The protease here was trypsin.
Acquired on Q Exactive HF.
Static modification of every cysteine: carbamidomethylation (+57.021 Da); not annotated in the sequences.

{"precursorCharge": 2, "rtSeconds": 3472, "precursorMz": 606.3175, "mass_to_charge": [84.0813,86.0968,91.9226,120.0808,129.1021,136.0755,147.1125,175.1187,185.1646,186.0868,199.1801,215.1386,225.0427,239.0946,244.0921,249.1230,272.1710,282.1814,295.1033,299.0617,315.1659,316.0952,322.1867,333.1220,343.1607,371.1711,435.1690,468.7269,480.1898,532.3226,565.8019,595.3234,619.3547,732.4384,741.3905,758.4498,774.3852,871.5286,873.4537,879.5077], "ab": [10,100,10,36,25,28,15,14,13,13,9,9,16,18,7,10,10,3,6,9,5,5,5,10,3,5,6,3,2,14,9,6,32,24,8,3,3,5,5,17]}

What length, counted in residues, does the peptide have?
A total of 10 residues.

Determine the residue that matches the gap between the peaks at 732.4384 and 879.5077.
Measured gap 147.0693 versus residue mass 147.0684: a match to phenylalanine (F).

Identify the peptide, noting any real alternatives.
ANM[Oxidation]FLSPLFR [very strong]

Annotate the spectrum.
y1 (175.1187), y2 (322.1867), y4 (532.3226), y5 (619.3547), y6 (732.4384), y7 (879.5077), b2 (186.0868), b3 (333.1220), b4 (480.1898), b3-NH3 (316.0952), L/I immonium (86.0968), F immonium (120.0808)

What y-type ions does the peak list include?
y1, y2, y4, y5, y6 and y7.

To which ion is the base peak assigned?
m/z: 86.0968 | Ion: L/I immonium | Description: the immonium ion of leucine or isoleucine

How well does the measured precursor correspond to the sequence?
theoretical_mz=606.3157; error=+3.0 ppm.